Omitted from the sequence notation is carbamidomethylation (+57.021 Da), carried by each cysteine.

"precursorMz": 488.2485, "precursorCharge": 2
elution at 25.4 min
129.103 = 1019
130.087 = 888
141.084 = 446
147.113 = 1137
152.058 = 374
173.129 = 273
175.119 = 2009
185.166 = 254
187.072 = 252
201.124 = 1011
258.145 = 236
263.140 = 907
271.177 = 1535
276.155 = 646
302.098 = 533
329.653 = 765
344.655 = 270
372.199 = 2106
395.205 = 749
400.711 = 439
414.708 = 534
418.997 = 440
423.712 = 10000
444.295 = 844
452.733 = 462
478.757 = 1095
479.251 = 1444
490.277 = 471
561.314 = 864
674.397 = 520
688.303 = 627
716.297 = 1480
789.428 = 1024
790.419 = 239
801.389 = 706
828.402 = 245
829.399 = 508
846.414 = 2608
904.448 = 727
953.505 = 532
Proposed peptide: none found

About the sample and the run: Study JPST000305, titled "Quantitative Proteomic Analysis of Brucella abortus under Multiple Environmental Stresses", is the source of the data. Sample source (organism): Brucella abortus. Conditions of this sample: strain: 104-M; material: cells. Peptides were produced with trypsin as the protease. The mass spectrometer used for acquisition was Q Exactive.